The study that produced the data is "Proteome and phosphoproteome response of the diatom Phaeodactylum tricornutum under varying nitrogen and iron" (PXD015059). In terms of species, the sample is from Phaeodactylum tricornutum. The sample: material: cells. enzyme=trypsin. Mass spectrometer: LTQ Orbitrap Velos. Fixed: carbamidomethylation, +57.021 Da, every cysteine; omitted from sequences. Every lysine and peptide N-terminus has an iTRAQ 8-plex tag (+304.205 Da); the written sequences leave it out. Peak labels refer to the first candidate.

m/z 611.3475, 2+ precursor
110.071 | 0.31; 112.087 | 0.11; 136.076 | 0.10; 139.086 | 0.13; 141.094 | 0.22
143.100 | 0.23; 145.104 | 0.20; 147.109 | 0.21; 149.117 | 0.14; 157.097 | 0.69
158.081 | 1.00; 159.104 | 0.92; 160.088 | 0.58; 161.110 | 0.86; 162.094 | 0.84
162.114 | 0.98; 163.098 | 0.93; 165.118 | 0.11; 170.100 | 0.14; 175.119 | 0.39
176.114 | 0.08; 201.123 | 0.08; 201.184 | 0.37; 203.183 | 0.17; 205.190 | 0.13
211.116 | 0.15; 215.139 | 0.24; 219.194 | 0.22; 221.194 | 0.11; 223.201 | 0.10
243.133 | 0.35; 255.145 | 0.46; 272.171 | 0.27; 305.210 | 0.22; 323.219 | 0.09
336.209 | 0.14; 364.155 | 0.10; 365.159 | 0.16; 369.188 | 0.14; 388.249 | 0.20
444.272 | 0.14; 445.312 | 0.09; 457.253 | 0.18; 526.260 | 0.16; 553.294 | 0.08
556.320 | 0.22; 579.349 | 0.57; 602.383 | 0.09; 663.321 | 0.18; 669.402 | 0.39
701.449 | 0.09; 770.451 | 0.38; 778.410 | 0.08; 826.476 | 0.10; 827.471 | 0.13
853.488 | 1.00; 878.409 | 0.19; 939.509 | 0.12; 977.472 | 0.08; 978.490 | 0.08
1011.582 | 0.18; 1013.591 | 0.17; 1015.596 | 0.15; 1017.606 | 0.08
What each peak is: {"175.119": "y1 +R", "272.171": "y2 +P", "457.253": "y4 +AN", "556.320": "y5 +V", "669.402": "y6 +L", "770.451": "y7 +T", "553.294": "b2 +M[Oxidation]T", "255.145": "y2-NH3", "369.188": "y3-NH3", "602.383": "b3-CH4SO", "701.449": "b4-CH4SO", "579.349": "parent-CH4SO²⁺", "112.087": "immonium R-NH3", "305.210": "cleaved tag"}
Suggested sequence: M[Oxidation]TLVANPR (strong, 90%)
Formula: C45[13C]7H92N15[15N]O15S; Theoretical neutral mass: 1220.6854 Da; Precursor error: -4.0 ppm; Matched intensity: 20%; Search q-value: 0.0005; From protein: Aminopeptidase N (PTTT1_LOCUS22164, A0A8J9T5D8); Protein's organism: Phaeodactylum tricornutum; Order not shown by the fragments: A5-N6